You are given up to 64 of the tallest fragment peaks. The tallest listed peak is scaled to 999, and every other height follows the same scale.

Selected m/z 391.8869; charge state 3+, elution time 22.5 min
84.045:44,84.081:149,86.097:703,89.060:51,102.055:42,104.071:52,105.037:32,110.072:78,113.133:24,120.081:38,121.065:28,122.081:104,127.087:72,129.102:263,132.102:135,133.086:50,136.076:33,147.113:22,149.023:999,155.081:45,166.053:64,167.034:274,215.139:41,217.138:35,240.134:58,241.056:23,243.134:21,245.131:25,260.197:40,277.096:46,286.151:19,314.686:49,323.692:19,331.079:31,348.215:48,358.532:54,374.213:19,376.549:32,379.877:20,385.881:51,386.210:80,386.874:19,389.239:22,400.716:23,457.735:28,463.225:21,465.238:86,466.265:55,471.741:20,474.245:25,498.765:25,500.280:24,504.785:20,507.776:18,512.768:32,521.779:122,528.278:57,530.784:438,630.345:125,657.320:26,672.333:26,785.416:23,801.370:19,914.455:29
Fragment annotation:
* 86.097 = imm L/I
* 530.784 = y8++
* 84.081 = imm K-NH3
* 132.102 = y1
* 521.779 = b8++
* 386.210 = prec-NH3+++
* 528.278 = b4
* 466.265 = y7++
* 385.881 = prec-H2O+++
* 314.686 = y5-H2O++
* 84.045 = imm E-H2O
* 102.055 = imm E
* 215.139 = a2
* 260.197 = y2
* 914.455 = b7
* 457.735 = b7++
* 657.320 = b5
* 500.280 = a4
* 785.416 = b6
* 389.239 = y3
* 243.134 = b2
* 323.692 = y5++
Peptide call: IEREEKEKL
Assignment confidence: uncertain
Close rivals: LEREEKEKL (uncertain); ELEREKEKL (outside chance)
Neutral mass: 1172.639 Da

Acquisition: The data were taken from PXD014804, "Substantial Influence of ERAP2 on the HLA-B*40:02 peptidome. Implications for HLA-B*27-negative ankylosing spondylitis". This sample is of Homo sapiens origin. Sample details: strain: HMy2.C1R transfected with HLA-B*40:02; material: B lymphoblastoid cells; extract: HLA class I-bound peptides (W6/32 immunoaffinity, acid elution). No protease was added before measurement. Instrument: Q Exactive (fragmentation by HCD).